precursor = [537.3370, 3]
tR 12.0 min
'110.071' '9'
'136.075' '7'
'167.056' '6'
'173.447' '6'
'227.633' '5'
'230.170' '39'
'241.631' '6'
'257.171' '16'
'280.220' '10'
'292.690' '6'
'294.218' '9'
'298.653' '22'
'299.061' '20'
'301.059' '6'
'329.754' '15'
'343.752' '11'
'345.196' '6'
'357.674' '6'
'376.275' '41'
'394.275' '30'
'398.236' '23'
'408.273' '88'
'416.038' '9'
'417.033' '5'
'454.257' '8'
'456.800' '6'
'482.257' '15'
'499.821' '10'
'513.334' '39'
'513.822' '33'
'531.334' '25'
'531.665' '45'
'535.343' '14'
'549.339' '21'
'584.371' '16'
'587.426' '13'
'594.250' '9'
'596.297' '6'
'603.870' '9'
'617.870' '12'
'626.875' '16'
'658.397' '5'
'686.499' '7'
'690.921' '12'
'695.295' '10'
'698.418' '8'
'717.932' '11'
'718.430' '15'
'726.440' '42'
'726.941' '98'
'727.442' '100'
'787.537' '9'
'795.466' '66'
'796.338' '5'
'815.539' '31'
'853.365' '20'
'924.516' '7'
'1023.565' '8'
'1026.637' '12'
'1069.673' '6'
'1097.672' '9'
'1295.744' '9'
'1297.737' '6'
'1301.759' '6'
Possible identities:
* [TMT6plex]-K[TMT6plex]VEPNAHK[TMT6plex], confident
Mods: a TMT 6/10/11-plex tag on the N-terminus, a TMT 6/10/11-plex tag on K1 and a TMT 6/10/11-plex tag on K8; Elemental formula: C64[13C]12H127N16[15N]3O18; Share of listed intensity explained: 51%; Bonds covered: 7 of 7; Observed mass: 1608.989 Da; Stretches of unproven order: none
Fragment assignments:
'110.071' '9' = immonium H
'136.075' '7' = n/a
'167.056' '6' = n/a
'173.447' '6' = n/a
'227.633' '5' = n/a
'230.170' '39' = intact tag
'241.631' '6' = n/a
'257.171' '16' = y2^2
'280.220' '10' = n/a
'292.690' '6' = y3^2
'294.218' '9' = b1^2
'298.653' '22' = n/a
'299.061' '20' = n/a
'301.059' '6' = n/a
'329.754' '15' = n/a
'343.752' '11' = b2^2
'345.196' '6' = n/a
'357.674' '6' = n/a
'376.275' '41' = y1
'394.275' '30' = n/a
'398.236' '23' = y5^2
'408.273' '88' = b3^2
'416.038' '9' = n/a
'417.033' '5' = n/a
'454.257' '8' = n/a
'456.800' '6' = b4^2
'482.257' '15' = n/a
'499.821' '10' = n/a
'513.334' '39' = y2
'513.822' '33' = b5^2
'531.334' '25' = prec-H2O^3
'531.665' '45' = prec-NH3^3
'535.343' '14' = n/a
'549.339' '21' = b6^2
'584.371' '16' = y3
'587.426' '13' = b1
'594.250' '9' = n/a
'596.297' '6' = n/a
'603.870' '9' = n/a
'617.870' '12' = b7^2
'626.875' '16' = n/a
'658.397' '5' = n/a
'686.499' '7' = b2
'690.921' '12' = n/a
'695.295' '10' = n/a
'698.418' '8' = y4
'717.932' '11' = n/a
'718.430' '15' = n/a
'726.440' '42' = n/a
'726.941' '98' = n/a
'727.442' '100' = n/a
'787.537' '9' = a3
'795.466' '66' = y5
'796.338' '5' = n/a
'815.539' '31' = b3
'853.365' '20' = n/a
'924.516' '7' = y6
'1023.565' '8' = n/a
'1026.637' '12' = b5
'1069.673' '6' = a6
'1097.672' '9' = b6
'1295.744' '9' = n/a
'1297.737' '6' = n/a
'1301.759' '6' = n/a
Another precursor seems to contribute: [TMT6plex]-DHNYGTTC[Carbamidomethyl]VC[Carbamidomethyl]R/3 at m/z 537.91, with b2 482.257, y4 594.250, b3 596.297, y5 695.295, y7 853.365

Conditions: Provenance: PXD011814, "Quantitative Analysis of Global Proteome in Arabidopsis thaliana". Derived from Arabidopsis thaliana. Sample conditions: material: seedling. The enzyme used for digestion was trypsin. Fragmentation: HCD; instrument: Q Exactive.